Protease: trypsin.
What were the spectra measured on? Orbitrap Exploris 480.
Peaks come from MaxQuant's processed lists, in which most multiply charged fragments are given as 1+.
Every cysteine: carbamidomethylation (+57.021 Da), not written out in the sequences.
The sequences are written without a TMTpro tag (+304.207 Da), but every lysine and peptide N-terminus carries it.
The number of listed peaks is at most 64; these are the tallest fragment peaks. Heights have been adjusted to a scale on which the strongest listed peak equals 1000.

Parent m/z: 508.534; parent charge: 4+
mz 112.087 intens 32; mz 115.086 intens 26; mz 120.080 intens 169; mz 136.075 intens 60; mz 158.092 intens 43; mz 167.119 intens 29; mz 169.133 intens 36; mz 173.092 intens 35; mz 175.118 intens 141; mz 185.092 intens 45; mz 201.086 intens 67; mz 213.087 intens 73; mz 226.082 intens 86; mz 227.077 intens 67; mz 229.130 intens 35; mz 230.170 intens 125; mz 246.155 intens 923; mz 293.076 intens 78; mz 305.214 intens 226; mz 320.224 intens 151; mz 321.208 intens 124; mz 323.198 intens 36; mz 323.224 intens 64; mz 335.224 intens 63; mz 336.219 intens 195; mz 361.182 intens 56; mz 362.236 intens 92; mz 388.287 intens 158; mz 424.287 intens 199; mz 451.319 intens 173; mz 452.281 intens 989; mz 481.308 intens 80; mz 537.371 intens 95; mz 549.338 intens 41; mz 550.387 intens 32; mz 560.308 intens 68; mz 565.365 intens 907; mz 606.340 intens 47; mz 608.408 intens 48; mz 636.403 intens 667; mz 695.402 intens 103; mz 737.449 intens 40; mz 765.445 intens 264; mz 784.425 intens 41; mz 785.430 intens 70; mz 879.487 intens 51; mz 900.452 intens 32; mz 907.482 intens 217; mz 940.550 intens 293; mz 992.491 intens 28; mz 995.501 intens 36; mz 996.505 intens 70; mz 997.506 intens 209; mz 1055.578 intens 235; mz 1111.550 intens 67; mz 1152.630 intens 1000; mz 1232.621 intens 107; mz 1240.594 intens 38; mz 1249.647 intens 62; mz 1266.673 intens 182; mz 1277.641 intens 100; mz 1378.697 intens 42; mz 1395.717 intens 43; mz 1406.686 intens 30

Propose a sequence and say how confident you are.
FLAENPDKFDAR, 0.99

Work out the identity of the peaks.
- imm(R-NH3), 112.087
- imm(F), 120.080
- y1-NH3, 158.092
- int(AE-CO), 173.092
- y1, 175.118
- int(PD-CO), 185.092
- int(AE), 201.086
- int(PD), 213.087
- y2-NH3, 229.130
- y2, 246.155
- cleaved tag, 305.214
- y3, 361.182
- a1, 424.287
- b1, 452.281
- a2, 537.371
- b2, 565.365
- a3, 608.408
- b3, 636.403
- int(DKF), 695.402
- a4, 737.449
- b4, 765.445
- b5, 879.487
- int(PDKFD), 907.482
- y5, 940.550
- y6, 1055.578
- y7, 1152.630
- y8-NH3, 1249.647
- y8, 1266.673
- y9-NH3, 1378.697
- y9, 1395.717

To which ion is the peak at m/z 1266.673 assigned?
Ion y8 is the peak at m/z 1266.673: the last 8 residues (NPDKFDAR), charge 1+.